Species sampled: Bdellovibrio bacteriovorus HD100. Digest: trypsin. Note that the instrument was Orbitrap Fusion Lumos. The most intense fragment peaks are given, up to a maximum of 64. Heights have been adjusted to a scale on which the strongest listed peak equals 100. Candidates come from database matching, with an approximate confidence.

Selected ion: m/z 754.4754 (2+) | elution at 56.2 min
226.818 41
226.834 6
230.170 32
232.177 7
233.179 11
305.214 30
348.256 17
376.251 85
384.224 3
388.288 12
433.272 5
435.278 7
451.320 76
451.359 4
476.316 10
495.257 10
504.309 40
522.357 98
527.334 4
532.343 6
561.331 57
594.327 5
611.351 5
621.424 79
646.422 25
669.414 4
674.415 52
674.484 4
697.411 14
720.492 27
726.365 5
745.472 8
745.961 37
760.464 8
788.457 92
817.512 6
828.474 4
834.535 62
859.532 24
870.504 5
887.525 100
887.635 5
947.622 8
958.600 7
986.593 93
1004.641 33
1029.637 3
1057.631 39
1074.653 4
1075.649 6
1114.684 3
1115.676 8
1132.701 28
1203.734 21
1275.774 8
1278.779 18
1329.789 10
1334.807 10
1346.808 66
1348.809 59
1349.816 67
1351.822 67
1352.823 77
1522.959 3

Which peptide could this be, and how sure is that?
(tmtpro)-AQGINVVAK(tmtpro)
P(correct): 0.99

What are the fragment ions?
ion	m/z
y1 +K(tmtpro)	451.320
y2 +A	522.357
y3 +V	621.424
y4 +V	720.492
y5 +N	834.535
y6 +I	947.622
y7 +G	1004.641
y8 +Q	1132.701
b1 +(tmtpro)-A	376.251
b2 +Q	504.309
b3 +G	561.331
b4 +I	674.415
b5 +N	788.457
b6 +V	887.525
b7 +V	986.593
b8 +A	1057.631
y5-NH3	817.512
y8-NH3	1115.676
b6-NH3	870.504
a1	348.256
a2	476.316
a4	646.422
a5	760.464
a6	859.532
a7	958.600
a8	1029.637
prec-H2O^2+	745.472
prec-NH3^2+	745.961
GINV internal	384.224
cleaved tag	305.214